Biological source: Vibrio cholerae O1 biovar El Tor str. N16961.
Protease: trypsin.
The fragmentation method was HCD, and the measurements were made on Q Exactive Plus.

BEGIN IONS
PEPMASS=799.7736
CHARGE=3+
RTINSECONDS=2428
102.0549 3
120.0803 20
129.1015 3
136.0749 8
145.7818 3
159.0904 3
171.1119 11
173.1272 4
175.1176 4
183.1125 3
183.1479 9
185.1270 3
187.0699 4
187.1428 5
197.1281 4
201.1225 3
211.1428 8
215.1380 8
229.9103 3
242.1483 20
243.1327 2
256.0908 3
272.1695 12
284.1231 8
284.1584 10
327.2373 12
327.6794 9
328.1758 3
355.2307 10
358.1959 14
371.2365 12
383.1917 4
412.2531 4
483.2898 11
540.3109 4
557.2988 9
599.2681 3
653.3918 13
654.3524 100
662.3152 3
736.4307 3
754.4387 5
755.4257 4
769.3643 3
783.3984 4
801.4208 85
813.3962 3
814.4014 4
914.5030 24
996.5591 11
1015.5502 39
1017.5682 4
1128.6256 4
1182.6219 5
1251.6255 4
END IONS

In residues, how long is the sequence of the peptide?
23 residues.

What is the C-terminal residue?
It is arginine (R).

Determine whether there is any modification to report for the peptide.
No reportable modification.

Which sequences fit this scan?
VAAIQGITLEGESITLFPGEVPR (99%)

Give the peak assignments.
| m/z | ion |
|---|---|
| 175.1176 | y1 |
| 272.1695 | y2 |
| 371.2365 | y3 |
| 557.2988 | y5 |
| 654.3524 | y6 |
| 327.6794 | y6^2+ |
| 801.4208 | y7 |
| 914.5030 | y8 |
| 1015.5502 | y9 |
| 1128.6256 | y10 |
| 171.1119 | b2 |
| 242.1483 | b3 |
| 355.2307 | b4 |
| 483.2898 | b5 |
| 540.3109 | b6 |
| 653.3918 | b7 |
| 754.4387 | b8 |
| 996.5591 | b10 |
| 1182.6219 | b12 |
| 736.4307 | b8-18 |
| 327.2373 | a4 |
| 173.1272 | internal-SI-28 |
| 183.1125 | internal-SI-18 |
| 185.1270 | internal-AI |
| 187.0699 | internal-EG |
| 187.1428 | internal-IT-28 |
| 197.1281 | internal-VP |
| 201.1225 | internal-SI |
| 215.1380 | internal-IT |
| 243.1327 | internal-LE |
| 284.1231 | internal-PGE |
| 383.1917 | internal-PGEV |
| 412.2531 | internal-IQGI |
| 102.0549 | imm. E |
| 120.0803 | imm. F |